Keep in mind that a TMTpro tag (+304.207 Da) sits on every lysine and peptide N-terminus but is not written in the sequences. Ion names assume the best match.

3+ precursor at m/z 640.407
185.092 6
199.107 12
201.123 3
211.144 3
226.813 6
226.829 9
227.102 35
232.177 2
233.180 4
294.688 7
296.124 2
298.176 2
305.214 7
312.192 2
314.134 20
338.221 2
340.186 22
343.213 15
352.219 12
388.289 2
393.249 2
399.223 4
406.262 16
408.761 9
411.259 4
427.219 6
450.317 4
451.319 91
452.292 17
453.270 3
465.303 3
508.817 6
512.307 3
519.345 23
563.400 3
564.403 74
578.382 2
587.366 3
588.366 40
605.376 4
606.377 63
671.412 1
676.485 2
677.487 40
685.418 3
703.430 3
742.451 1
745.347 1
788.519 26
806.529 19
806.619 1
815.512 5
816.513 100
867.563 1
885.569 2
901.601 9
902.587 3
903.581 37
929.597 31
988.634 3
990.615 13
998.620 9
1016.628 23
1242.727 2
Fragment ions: 451.32 = y1; 564.40 = y2; 677.49 = y3; 806.53 = y4; 903.58 = y5; 452.29 = y5²⁺; 990.62 = y6; 406.26 = b1; 519.35 = b2; 606.38 = b3; 703.43 = b4; 816.51 = b5; 929.60 = b6; 1016.63 = b7; 1242.73 = b9; 788.52 = y4-H2O; 885.57 = y5-H2O; 588.37 = b3-H2O; 685.42 = b4-H2O; 998.62 = b7-H2O; 578.38 = a3; 901.60 = a6; 988.63 = a7; 185.09 = int SP; 199.11 = int PE-CO; 201.12 = int IS; 211.14 = int PL; 227.10 = int PE; 296.12 = int SPE-H2O; 298.18 = int ISP; 314.13 = int SPE; 340.19 = int PEL; 411.26 = int ISPL; 427.22 = int ISPE; 453.27 = int PELL; 305.21 = tag ion
Proposed peptide: TISPLISPELLK
Match confidence: 99%
Modified residues: only the fixed ones
Theoretical neutral mass: 1918.2000 Da
Bonds covered: 11 of 11
Precursor neutral mass: 1918.199 Da
Residues whose order the peaks leave open: none

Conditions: Cleaved with trypsin. Mass spectrometer: Orbitrap Fusion Lumos.